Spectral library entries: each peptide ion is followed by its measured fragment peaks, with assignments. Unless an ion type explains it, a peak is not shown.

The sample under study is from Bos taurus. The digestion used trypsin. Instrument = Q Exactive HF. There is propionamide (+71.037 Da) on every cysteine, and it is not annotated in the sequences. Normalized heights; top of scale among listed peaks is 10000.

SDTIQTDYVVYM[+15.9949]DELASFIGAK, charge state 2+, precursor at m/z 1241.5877
230.112 1813 = internal-QT
275.172 6196 = y3+
286.103 4973 = b3-H2O+
304.113 7861 = b3+
327.128 1732 = internal-QTD-H2O
345.138 1877 = internal-QTD
380.146 1488 = internal-TDY
388.252 2500 = y4+
389.201 1719 = a4+
399.186 4502 = b4-H2O+
417.196 3213 = b4+
479.209 1138 = internal-TDYV
508.203 1343 = internal-QTDY
527.244 1212 = b5-H2O+
535.322 3792 = y5+
545.253 1011 = b5+
622.353 5273 = y6+
693.387 3904 = y7+
761.322 1847 = b7+
806.481 1818 = y8+
906.381 1678 = b8-H2O+
924.385 2642 = b8+
935.517 1680 = y9+
1005.433 2341 = b9-H2O+
1023.451 1443 = b9+
1050.539 2844 = y10+
1133.576 2856 = y11-CH4SO+
1197.573 2654 = y11+
1296.636 5107 = y12-CH4SO+
1342.633 1056 = y12-H2O+
1360.638 10000 = y12+
1395.714 4895 = y13-CH4SO+
1459.715 7520 = y13+
1494.781 2123 = y14-CH4SO+
1558.758 2842 = y14+
1721.822 1338 = y15+
1772.853 1366 = y16-CH4SO+
1873.900 1305 = y17-CH4SO+
1937.894 2529 = y17+
Confidence in the match: 99%

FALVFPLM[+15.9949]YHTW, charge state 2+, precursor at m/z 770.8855
110.071 1433 = imm(H)
120.081 3909 = imm(F)
136.075 3111 = imm(Y)
185.164 2062 = internal-LV-CO
191.118 1743 = a2+
213.159 1336 = internal-LV
219.113 10000 = b2+
219.149 831 = internal-VF-CO
247.144 809 = internal-VF
332.196 8238 = b3+
443.203 918 = y3+
482.221 1384 = y7++
606.265 857 = y4+
658.300 978 = internal-PLM[+15.9949]YH
753.303 866 = y5+
899.440 2179 = y7-CH4SO+
963.428 4512 = y7+
1046.507 2326 = y8-CH4SO+
1110.505 3198 = y8+
Confidence in the match: 99%

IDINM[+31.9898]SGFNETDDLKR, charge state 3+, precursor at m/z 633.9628
175.119 9256 = y1+
201.124 8593 = a2+
229.119 9741 = b2+
303.216 4329 = y2+
531.322 3670 = y4+
641.309 4612 = y11++
722.822 4903 = y12++
747.407 5323 = y6+
771.331 4097 = y13-NH3++
779.840 7947 = y13++
780.342 9515 = y13++ isotope
858.434 4020 = y7-H2O+
876.436 6249 = y7+
884.879 4171 = y15-H2O++
893.898 9790 = y15++
990.482 10000 = y8+
1194.561 5210 = y10+
Confidence in the match: 90%

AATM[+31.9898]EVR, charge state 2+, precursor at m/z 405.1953
72.081 614 = imm(V)
74.060 2606 = imm(T)
84.045 2836 = imm(E-H2O)
102.055 463 = imm(E)
115.087 10000 = a2+
143.081 6140 = b2+
145.097 685 = internal-AT-CO
173.093 1197 = internal-AT
175.119 3470 = y1+
237.091 841 = internal-TM[+31.9898]-CO
244.129 447 = b3+
247.075 1252 = internal-TM[+31.9898]-H2O
265.086 1184 = internal-TM[+31.9898]
274.187 3326 = y2+
325.153 1424 = y5-H2O++
334.158 4428 = y5++
360.671 5147 = y6-H2O++
394.129 552 = internal-TM[+31.9898]E
396.189 3389 = parent-H2O++
403.230 2778 = y3+
566.260 3670 = y4+
649.295 529 = y5-H2O+
667.308 5418 = y5+
720.328 543 = y6-H2O+
Confidence in the match: 90%

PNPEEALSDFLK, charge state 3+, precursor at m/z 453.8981
102.055 1700 = imm(E)
120.081 7744 = imm(F)
129.103 3208 = y1-H2O+
147.112 1909 = y1+
212.104 4099 = b2+
227.104 2086 = internal-PE
260.195 2335 = y2+
350.133 3403 = internal-SDF
356.146 3213 = internal-PEE
407.264 3242 = y3+
427.179 3992 = internal-PEEA
522.290 2988 = y4+
567.243 3484 = b5+
609.325 10000 = y5+
638.275 3958 = b6+
722.404 2695 = y6+
Confidence in the match: 99%

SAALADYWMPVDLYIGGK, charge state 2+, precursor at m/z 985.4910
136.075 4150 = imm(Y)
147.111 2286 = y1+
159.077 2324 = b2+
159.091 2410 = imm(W)
201.124 1876 = internal-DL-CO
229.116 2368 = internal-DL
230.113 6211 = b3+
261.156 2766 = y3+
300.156 2185 = internal-LAD
343.194 2147 = b4+
374.241 2286 = y4+
529.257 2068 = b6+
537.296 2197 = y5+
961.528 10000 = y9+
1092.569 6284 = y10+
1278.645 3855 = y11+
Confidence in the match: 99%